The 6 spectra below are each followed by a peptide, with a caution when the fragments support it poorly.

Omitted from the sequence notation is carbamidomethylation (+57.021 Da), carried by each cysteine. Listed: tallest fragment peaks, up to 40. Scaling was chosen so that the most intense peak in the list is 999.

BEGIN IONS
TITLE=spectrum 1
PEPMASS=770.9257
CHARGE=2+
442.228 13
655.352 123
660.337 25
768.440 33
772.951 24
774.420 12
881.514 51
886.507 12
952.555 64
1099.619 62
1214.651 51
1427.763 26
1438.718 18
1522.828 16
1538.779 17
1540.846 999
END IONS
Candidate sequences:
1. LNVDFALIHK[hydroxyisobutyryl]ER, high
Monoisotopic mass: 1539.8409 Da
Mass error: -2.6 ppm
Explained intensity: 94%
Observed mass: 1539.837 Da
Interpreted peaks: 442.228 b(4); 655.352 y(4); 660.337 b(6); 768.440 y(5); 881.514 y(6); 886.507 b(8); 952.555 y(7); 1099.619 y(8); 1214.651 y(9); 1427.763 y(11); 1540.846 precursor

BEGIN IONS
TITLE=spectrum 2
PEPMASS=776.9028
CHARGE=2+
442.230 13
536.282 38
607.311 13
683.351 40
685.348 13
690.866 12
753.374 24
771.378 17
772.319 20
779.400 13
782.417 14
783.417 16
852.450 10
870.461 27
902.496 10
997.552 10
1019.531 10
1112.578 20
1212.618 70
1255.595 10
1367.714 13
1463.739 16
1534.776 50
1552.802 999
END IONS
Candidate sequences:
1. GPSVTDK[hydroxyisobutyryl]VFFDVR, low
Observed mass: 1551.791 Da
Interpreted peaks: 442.230 b(5); 536.282 y(4); 683.351 y(5); 690.866 y(11)-H2O 2+; 753.374 b(7)-H2O; 771.378 b(7); 782.417 y(6); 852.450 b(8)-H2O; 870.461 b(8); 1212.618 y(9); 1552.802 precursor

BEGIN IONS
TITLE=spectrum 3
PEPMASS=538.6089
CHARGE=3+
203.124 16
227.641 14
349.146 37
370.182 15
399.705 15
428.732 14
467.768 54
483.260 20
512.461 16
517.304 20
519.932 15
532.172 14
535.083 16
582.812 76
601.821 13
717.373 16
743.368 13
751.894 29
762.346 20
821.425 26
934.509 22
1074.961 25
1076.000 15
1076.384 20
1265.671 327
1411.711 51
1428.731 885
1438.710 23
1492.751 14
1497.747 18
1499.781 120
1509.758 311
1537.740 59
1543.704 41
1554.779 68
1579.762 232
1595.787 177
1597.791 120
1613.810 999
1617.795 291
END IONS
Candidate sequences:
1. NAYTMVLHK[hydroxyisobutyryl]HGEK, low
2. NAYTMVLHKHGEK[hydroxyisobutyryl], very low
Observed mass: 1612.805 Da
Interpreted peaks, assuming the first: 349.146 b(3); 582.812 y(9) 2+; 821.425 y(6); 934.509 y(7); 1265.671 y(10); 1411.711 y(11)-NH3; 1428.731 y(11); 1499.781 y(12); 1613.810 precursor

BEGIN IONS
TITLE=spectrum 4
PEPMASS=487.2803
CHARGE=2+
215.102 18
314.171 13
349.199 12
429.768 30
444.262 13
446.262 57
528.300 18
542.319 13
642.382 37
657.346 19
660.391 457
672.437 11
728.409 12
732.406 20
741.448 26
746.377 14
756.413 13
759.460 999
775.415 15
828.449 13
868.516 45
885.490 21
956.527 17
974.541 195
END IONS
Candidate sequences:
1. DVVK[hydroxyisobutyryl]EVAK, high
Monoisotopic mass: 972.5492 Da
Mass error: -3.2 ppm
Explained intensity: 81%
Protein's organism: Mus musculus
Observed mass: 972.546 Da
Interpreted peaks: 215.102 b(2); 314.171 b(3); 429.768 y(7) 2+; 446.262 y(4); 528.300 b(4); 542.319 internal VVK[hydroxyisobutyryl]E; 642.382 y(5)-H2O; 657.346 b(5); 660.391 y(5); 741.448 y(6)-H2O; 756.413 b(6); 759.460 y(6)

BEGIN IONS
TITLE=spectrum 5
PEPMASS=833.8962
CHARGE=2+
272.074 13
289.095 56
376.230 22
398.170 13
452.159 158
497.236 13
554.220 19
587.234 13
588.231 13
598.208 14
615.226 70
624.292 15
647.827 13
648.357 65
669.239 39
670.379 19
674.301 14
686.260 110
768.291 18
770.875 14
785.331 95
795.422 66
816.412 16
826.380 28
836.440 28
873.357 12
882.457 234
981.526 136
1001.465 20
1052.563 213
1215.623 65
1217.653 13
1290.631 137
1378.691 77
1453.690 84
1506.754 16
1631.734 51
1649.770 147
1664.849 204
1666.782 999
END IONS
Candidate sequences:
1. CQYYAVSFSK[hydroxyisobutyryl]EAK, high
Monoisotopic mass: 1665.7709 Da
Mass error: +4.2 ppm
Explained intensity: 73%
Protein's organism: Mus musculus
Observed mass: 1665.778 Da
Interpreted peaks: 272.074 b(2)-NH3; 289.095 b(2); 398.170 internal YYA; 452.159 b(3); 497.236 internal YYAV; 615.226 b(4); 648.357 y(5); 669.239 b(5)-NH3; 686.260 b(5); 785.331 b(6); 795.422 y(6); 882.457 y(7); 981.526 y(8); 1052.563 y(9); 1215.623 y(10); 1378.691 y(11); 1506.754 y(12); 1666.782 precursor

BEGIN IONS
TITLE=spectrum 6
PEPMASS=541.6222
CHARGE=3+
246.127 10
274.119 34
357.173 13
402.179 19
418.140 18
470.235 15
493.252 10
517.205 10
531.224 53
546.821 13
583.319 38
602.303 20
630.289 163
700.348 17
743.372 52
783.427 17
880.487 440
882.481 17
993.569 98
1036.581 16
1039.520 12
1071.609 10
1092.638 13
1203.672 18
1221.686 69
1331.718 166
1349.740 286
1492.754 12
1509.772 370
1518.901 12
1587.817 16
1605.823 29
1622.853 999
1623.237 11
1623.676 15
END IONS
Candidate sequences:
1. ICQEVLPK[Lactyl]IHEGK, high
Monoisotopic mass: 1621.8498 Da
Mass error: -3.1 ppm
Explained intensity: 94%
Protein's organism: Mus musculus
Observed mass: 1621.845 Da
Interpreted peaks: 246.127 a(2); 274.119 b(2); 357.173 internal QEV; 402.179 b(3); 418.140 internal CQE; 470.235 y(4); 517.205 internal CQEV; 531.224 b(4); 546.821 y(9) 2+; 583.319 y(5); 630.289 b(5); 743.372 b(6); 783.427 y(6); 880.487 y(7); 993.569 y(8); 1092.638 y(9); 1203.672 y(10)-H2O; 1221.686 y(10); 1331.718 y(11)-H2O; 1349.740 y(11); 1492.754 y(12)-NH3; 1509.772 y(12); 1622.853 precursor

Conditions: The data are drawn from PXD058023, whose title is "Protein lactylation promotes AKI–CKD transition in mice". Source organism: Mus musculus. Protease for the digest: trypsin. The mass spectrometer used for acquisition was timsTOF Pro. Peaks come from MaxQuant's processed lists, in which most multiply charged fragments are given as 1+.